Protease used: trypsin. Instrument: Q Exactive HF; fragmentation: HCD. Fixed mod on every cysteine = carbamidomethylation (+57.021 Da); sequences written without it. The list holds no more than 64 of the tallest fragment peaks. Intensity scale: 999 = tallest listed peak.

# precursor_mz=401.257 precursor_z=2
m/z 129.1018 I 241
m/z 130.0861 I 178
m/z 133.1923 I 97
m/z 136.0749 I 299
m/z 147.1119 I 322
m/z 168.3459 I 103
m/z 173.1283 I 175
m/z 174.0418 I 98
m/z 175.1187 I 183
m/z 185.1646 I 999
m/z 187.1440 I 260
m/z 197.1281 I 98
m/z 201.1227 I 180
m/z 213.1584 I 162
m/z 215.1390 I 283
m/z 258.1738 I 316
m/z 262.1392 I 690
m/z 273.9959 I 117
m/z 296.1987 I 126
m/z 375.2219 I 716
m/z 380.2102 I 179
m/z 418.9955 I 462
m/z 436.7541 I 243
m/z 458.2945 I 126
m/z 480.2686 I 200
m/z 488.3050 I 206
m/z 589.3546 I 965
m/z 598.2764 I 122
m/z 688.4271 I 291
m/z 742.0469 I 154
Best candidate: IVTLLDK
Match probability: 50%
Could also be: IVTILDK (prob. 50%)
Leucine and isoleucine cannot be told apart here.
Observed mass: 800.499 Da
Marked peaks (top candidate):
- 185.16: a2
- 589.35: y5
- 375.22: y3
- 262.14: y2
- 147.11: y1
- 688.43: y6
- 215.14: int TL
- 187.14: int TL-CO
- 129.10: y1-H2O
- 488.31: y4
- 201.12: int VT
- 130.09: y1-NH3
- 173.13: int VT-CO
- 213.16: b2
- 296.20: b3-H2O
- 197.13: int TL-H2O